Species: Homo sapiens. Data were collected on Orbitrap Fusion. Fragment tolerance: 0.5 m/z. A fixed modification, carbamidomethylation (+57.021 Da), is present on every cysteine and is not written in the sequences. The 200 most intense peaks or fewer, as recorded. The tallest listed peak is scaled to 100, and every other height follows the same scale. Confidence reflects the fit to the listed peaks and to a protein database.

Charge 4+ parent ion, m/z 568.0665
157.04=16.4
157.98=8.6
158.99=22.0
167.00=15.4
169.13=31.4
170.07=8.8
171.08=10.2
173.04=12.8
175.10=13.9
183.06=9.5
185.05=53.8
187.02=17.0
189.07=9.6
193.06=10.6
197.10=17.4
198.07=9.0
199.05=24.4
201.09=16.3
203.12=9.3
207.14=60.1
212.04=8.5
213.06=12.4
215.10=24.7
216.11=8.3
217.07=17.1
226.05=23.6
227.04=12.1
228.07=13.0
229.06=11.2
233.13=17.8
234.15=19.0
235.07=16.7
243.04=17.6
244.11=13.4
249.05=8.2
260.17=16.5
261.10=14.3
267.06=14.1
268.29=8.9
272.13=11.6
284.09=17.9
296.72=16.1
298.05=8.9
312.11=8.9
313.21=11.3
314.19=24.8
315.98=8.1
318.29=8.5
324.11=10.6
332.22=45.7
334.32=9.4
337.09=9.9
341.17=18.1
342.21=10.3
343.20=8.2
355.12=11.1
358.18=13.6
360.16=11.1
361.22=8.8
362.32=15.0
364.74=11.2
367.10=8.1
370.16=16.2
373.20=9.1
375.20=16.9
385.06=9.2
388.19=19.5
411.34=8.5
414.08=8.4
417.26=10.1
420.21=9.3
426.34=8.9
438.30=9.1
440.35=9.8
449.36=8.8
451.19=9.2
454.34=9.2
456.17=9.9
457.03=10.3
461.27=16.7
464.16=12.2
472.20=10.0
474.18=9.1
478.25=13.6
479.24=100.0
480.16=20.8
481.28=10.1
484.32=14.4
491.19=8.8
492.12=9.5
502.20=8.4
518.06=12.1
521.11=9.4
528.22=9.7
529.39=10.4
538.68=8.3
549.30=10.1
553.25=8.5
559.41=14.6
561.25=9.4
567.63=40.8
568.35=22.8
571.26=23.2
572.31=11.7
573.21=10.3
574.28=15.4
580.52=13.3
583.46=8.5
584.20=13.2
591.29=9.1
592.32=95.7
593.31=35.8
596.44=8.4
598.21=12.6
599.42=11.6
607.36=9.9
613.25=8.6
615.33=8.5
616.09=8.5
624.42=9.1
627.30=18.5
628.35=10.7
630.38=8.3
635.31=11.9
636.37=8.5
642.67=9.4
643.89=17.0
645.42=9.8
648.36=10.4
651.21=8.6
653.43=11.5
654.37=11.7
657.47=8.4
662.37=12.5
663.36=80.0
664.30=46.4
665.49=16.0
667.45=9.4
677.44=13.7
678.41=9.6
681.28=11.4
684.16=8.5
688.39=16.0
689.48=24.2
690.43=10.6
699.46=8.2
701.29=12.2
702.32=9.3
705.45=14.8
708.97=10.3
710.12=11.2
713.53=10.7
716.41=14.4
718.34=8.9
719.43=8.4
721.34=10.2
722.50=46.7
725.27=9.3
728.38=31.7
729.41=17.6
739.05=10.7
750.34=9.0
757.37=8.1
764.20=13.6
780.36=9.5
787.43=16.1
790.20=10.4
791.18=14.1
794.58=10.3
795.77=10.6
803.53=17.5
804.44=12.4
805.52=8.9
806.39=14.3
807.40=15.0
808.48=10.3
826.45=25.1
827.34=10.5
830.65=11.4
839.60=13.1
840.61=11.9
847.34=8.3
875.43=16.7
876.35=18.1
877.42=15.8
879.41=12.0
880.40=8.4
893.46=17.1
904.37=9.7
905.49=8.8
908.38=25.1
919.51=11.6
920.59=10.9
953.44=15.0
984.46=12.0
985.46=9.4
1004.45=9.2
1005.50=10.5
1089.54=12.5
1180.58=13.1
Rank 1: K[Label:13C(6)15N(2)]K[Label:13C(6)15N(2)]DPNEPQK[Label:13C(6)15N(2)]PVSAYALFFR[Label:13C(6)15N(4)] (0.99)
PTMs: a heavy SILAC label on K1, a heavy SILAC label on K2, a heavy SILAC label on K9 and a heavy SILAC label on R19
Elemental formula: C80[13C]24H159N17[15N]10O28
Theoretical neutral mass: 2268.2357 Da
Precursor error: +0.5 ppm
Cleavages seen: 11 of 18
Neutral mass: 2268.237 Da
Residues the ladder does not order: K1-D3, P4-E6, P7-Q8, P10-V11, S12-A13
Fragment matches: y1+ = 185.05, y2+ = 332.22, b3+ = 388.19, y3+ = 479.24, y3+ 13C = 480.16, y4+ = 592.32, y4+ 13C = 593.31, y5+ = 663.36, b13++ = 722.50, b6+ = 728.38, b6+ 13C = 729.41, y6+ = 826.45, y6+ 13C = 827.34, b15++ = 839.60, b8+ = 953.44, y8+ = 984.46, y8+ 13C = 985.46, b9+ = 1089.54, y10+ = 1180.58